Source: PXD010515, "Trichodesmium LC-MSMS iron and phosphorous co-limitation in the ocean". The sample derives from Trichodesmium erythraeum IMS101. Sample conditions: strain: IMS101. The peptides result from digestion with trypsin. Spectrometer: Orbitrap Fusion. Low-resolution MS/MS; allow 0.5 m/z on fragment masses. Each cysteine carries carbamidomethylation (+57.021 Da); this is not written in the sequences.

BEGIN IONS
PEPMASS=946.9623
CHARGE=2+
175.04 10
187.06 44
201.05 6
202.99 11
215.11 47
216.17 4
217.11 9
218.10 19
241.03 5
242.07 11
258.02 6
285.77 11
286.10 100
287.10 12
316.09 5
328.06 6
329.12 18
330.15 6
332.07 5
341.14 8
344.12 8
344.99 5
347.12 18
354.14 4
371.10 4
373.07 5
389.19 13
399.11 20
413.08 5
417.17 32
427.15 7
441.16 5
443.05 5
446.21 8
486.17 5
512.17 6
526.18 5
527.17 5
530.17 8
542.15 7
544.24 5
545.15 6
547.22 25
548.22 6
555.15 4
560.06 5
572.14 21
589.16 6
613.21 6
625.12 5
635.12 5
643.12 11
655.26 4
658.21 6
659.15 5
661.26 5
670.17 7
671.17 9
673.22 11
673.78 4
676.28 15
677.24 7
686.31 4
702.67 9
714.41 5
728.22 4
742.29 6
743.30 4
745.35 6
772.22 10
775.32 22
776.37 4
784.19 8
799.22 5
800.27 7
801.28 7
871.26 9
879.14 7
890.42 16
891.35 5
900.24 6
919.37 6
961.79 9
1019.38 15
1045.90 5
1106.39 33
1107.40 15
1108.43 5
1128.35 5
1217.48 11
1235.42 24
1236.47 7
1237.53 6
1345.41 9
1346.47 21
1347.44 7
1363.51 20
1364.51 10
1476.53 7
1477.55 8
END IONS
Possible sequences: {"TIAMIQESEDVETVEAK": "99%"}
Calculated mass: 1891.9085 Da
Intensity explained: 58%
Backbone bonds with an ion: 14 of 16
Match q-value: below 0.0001
Protein match: 1,4-alpha-glucan branching enzyme GlgB (glgB, Q114I1)
Protein's organism: Trichodesmium erythraeum
Stretches of unproven order: T1-I2, A16-K17
Peak assignments: a2 at 187.06 | y2-NH3 at 201.05 | b2 at 215.11 | y2 at 218.10 | a3 at 258.02 | b3 at 286.10 | y3-H2O at 329.12 | y3 at 347.12 | a4 at 389.19 | b4-H2O at 399.11 | b4 at 417.17 | y4 at 446.21 | b5-H2O at 512.17 | b5 at 530.17 | y5 at 547.22 | y5 M+1 at 548.22 | y12-H2O++ at 673.22 | y6 at 676.28 | y6 M+1 at 677.24 | y7 at 775.32 | y7 M+1 at 776.37 | y8 at 890.42 | y8 M+1 at 891.35 | y9 at 1019.38 | y10 at 1106.39 | y10 M+1 at 1107.40 | b11 at 1217.48 | y11 at 1235.42 | y11 M+1 at 1236.47 | b12 or y12-NH3 at 1346.47 | y12 at 1363.51 | y12 M+1 at 1364.51 | y13 at 1476.53